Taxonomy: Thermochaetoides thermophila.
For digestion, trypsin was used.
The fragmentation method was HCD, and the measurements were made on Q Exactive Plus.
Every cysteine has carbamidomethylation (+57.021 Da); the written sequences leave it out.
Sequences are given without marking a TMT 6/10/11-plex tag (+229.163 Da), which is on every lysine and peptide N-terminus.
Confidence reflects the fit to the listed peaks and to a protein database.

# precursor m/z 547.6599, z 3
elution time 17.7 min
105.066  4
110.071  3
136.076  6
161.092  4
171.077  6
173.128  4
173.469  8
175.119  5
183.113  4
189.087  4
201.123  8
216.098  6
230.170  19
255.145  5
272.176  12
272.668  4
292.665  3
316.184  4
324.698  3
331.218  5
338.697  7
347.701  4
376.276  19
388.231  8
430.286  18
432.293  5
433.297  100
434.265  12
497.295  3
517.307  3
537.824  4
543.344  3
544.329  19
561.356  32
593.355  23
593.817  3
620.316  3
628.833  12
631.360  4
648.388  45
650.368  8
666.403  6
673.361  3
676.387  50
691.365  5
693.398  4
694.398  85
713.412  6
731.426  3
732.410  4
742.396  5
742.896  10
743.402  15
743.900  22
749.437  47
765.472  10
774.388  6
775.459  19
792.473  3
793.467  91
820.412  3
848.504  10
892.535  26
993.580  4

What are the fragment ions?
376.276 → y1 +K
433.297 → y2 +G
561.356 → y3 +Q
648.388 → y4 +S
324.698 → y4++
749.437 → y5 +T
848.504 → y6 +V
331.218 → b1 +T
430.286 → b2 +V
593.355 → b3 +Y
694.398 → b4 +T
793.467 → b5 +V
892.535 → b6 +V
993.580 → b7 +T
543.344 → y3-H2O
544.329 → y3-NH3
272.668 → y3-NH3++
631.360 → y4-NH3
316.184 → y4-NH3++
731.426 → y5-H2O
732.410 → y5-NH3
676.387 → b4-H2O
775.459 → b5-H2O
666.403 → a4
765.472 → a5
161.092 → int(TS-CO)
171.077 → int(TS-H2O)
173.128 → int(TV-CO)
183.113 → int(TV-H2O)
189.087 → int(TS)
201.123 → int(TV)
216.098 → int(SQ)
136.076 → imm. Y
230.170 → whole tag

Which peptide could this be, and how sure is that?
TVYTVVTSQGK, confident, 99%

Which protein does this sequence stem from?
VWFA domain-containing protein (CTHT_0037450, G0S7Y5, Chaetomium thermophilum), residues 90 to 100.

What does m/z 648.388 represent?
The peak at m/z 648.388 is assigned to y4, which represents the last 4 residues (SQGK), charge 1+.

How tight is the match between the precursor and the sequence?
Calc. m/z 547.6590, error +1.7 ppm.

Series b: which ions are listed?
b1, b2, b3, b4, b5, b6 and b7.